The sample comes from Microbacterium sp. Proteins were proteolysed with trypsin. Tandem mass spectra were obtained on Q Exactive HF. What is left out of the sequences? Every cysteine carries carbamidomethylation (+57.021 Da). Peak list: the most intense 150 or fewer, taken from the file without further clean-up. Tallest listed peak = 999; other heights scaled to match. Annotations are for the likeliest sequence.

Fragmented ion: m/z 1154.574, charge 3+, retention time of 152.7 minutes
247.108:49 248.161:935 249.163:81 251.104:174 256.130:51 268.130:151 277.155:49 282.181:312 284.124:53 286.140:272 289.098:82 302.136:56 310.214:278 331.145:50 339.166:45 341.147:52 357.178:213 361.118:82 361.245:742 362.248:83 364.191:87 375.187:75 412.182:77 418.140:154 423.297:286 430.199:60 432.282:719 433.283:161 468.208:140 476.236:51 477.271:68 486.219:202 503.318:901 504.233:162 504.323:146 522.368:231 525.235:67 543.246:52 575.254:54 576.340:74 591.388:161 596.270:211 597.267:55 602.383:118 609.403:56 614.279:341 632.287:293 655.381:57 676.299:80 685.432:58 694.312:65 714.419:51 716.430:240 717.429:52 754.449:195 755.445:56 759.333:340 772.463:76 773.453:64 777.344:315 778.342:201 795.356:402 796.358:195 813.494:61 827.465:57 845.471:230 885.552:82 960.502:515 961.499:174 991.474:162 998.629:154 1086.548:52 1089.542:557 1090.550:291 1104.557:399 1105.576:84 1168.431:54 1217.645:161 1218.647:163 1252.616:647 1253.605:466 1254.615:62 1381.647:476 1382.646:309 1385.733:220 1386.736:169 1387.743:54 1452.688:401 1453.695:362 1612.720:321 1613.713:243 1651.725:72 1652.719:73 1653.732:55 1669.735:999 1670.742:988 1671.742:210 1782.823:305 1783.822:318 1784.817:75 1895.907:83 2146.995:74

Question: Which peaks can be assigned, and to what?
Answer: 248.161 is y2; 249.163 is y2 iso1; 251.104 is int(SY); 277.155 is int(YL); 284.124 is int(TAE-18); 286.140 is b3-18; 289.098 is int(GCA); 302.136 is int(TAE); 310.214 is int(PVL); 331.145 is int(IGC); 357.178 is b4-18; 361.118 is int(CAE); 361.245 is y3; 362.248 is y3 iso1; 375.187 is b4; 418.140 is int(GCAE); 423.297 is int(PVLL); 432.282 is y4; 433.283 is y4 iso1; 476.236 is a5; 477.271 is int(SYLI); 486.219 is b5-18; 503.318 is y5; 504.233 is b5; 504.323 is y5 iso1; 522.368 is int(PVLLV); 543.246 is b6-18; 602.383 is y6; 614.279 is b7-18; 632.287 is b7; 716.430 is y7; 717.429 is y7 iso1; 777.344 is b8-18; 778.342 is b8-18 iso1; 795.356 is b8; 796.358 is b8 iso1; 827.465 is y8-18; 845.471 is y8; 960.502 is y9; 961.499 is y9 iso1; 991.474 is b10; 1086.548 is b11-18; 1089.542 is y10; 1090.550 is y10 iso1; 1104.557 is b11; 1217.645 is b12; 1218.647 is b12 iso1; 1252.616 is y11; 1381.647 is y12; 1382.646 is y12 iso1; 1385.733 is b14-18; 1386.736 is b14-18 iso1; 1387.743 is b14-18 iso2; 1452.688 is y13; 1453.695 is y13 iso1; 1612.720 is y14; 1613.713 is y14 iso1; 1651.725 is y15-18; 1652.719 is y15-18 iso1; 1653.732 is y15-18 iso2; 1669.735 is y15; 1670.742 is y15 iso1; 1671.742 is y15 iso2; 1782.823 is y16; 1783.822 is y16 iso1; 1784.817 is y16 iso2; 1895.907 is y17

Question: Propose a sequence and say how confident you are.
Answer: TTTAEGAYPVLLVSYLIGCAEYEDENVAALTK
How sure: 0.99

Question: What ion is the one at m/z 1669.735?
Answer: At m/z 1669.735: y15, corresponding to the last 15 residues (GCAEYEDENVAALTK), charge 1+.